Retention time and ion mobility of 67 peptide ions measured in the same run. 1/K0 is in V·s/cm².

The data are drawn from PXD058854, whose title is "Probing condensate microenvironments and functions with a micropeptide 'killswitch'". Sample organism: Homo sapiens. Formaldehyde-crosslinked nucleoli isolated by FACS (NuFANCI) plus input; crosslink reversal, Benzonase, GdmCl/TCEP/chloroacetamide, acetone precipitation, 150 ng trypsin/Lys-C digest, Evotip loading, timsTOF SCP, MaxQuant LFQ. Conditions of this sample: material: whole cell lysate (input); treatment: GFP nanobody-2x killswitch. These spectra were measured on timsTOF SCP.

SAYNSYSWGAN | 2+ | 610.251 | 28.5 min | 0.913
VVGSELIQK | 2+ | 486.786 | 23.3 min | 0.795
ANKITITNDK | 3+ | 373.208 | 13.3 min | 0.696
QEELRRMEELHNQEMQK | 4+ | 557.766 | 20.1 min | 0.848
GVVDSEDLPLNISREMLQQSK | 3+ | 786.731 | 47.7 min | 0.941
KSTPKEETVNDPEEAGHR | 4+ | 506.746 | 11.3 min | 0.825
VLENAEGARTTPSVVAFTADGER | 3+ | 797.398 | 33.9 min | 1.066
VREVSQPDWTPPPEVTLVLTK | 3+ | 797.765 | 47.9 min | 0.929
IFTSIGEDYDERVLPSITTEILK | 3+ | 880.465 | 54.5 min | 1.024
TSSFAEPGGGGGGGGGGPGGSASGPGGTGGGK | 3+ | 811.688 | 18.2 min | 0.915
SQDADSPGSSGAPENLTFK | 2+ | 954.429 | 28.0 min | 1.117
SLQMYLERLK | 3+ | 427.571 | 38.2 min | 0.722
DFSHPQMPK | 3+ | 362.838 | 21.2 min | 0.721
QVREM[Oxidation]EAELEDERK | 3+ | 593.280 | 13.2 min | 0.866
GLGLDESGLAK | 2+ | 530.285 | 29.1 min | 0.866
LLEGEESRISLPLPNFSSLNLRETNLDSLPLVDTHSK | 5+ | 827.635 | 57.9 min | 1.073
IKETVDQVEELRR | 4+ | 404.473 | 21.4 min | 0.720
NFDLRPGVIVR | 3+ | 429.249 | 35.5 min | 0.798
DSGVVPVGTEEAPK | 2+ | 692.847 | 24.0 min | 0.969
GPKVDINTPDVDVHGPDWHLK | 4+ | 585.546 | 36.1 min | 0.858
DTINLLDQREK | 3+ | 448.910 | 28.0 min | 0.752
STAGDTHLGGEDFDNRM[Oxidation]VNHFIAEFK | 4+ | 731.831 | 39.7 min | 0.942
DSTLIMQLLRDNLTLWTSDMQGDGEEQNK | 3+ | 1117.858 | 63.7 min | 1.088
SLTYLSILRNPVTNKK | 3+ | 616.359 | 39.8 min | 0.861
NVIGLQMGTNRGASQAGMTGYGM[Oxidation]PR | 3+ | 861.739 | 37.2 min | 1.112
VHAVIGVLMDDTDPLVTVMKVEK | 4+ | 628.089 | 53.9 min | 0.894
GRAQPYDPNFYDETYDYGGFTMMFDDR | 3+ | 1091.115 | 52.6 min | 1.077
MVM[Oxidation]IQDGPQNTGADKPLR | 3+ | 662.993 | 24.2 min | 0.916
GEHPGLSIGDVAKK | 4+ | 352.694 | 21.2 min | 0.690
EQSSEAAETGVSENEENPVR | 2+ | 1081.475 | 19.0 min | 1.132
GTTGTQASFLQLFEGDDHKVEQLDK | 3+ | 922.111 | 46.2 min | 1.069
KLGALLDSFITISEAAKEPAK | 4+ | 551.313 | 51.9 min | 0.879
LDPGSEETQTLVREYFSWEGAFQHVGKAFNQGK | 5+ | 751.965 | 57.7 min | 0.954
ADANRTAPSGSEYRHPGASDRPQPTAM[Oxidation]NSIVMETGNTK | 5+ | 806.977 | 26.0 min | 1.007
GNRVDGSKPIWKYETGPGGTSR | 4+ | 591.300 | 21.7 min | 0.872
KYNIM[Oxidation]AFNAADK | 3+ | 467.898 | 23.9 min | 0.691
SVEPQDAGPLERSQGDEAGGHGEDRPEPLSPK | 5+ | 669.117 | 23.5 min | 0.960
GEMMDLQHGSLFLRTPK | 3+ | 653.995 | 38.9 min | 0.947
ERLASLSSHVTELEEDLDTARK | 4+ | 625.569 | 39.6 min | 0.895
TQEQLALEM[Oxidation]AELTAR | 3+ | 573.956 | 45.9 min | 0.842
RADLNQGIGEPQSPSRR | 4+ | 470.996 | 15.9 min | 0.817
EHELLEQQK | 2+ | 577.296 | 13.8 min | 0.891
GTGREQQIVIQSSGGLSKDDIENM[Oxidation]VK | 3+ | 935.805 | 36.6 min | 1.119
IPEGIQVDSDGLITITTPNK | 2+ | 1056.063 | 46.3 min | 1.216
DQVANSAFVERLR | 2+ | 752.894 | 30.4 min | 1.061
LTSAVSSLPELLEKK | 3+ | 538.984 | 42.1 min | 0.789
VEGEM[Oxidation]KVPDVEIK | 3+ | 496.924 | 24.4 min | 0.818
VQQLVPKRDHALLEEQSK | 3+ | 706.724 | 20.7 min | 0.916
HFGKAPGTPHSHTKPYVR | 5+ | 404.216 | 11.5 min | 0.783
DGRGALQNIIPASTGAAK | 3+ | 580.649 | 33.6 min | 0.861
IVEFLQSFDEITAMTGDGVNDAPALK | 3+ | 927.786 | 61.8 min | 1.170
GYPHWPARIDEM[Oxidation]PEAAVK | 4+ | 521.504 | 31.2 min | 0.883
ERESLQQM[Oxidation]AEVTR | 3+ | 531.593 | 15.7 min | 0.794
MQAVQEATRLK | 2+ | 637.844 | 19.3 min | 0.976
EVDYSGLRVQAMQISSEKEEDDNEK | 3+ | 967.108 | 33.3 min | 1.036
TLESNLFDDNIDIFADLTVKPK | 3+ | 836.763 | 60.4 min | 1.082
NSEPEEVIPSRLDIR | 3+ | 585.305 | 35.2 min | 0.884
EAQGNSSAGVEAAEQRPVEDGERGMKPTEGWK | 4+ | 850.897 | 24.6 min | 1.069
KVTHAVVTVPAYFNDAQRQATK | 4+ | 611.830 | 29.3 min | 0.948
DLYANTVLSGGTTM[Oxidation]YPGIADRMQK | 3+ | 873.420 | 40.5 min | 1.006
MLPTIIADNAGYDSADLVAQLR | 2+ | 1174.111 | 54.6 min | 1.310
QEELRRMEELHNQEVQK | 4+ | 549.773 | 19.2 min | 0.849
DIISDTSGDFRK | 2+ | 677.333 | 27.5 min | 0.980
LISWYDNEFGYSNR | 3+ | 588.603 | 42.8 min | 0.833
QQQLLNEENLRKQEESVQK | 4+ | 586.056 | 25.3 min | 0.827
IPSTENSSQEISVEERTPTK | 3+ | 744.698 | 21.8 min | 0.965
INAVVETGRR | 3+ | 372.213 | 14.4 min | 0.719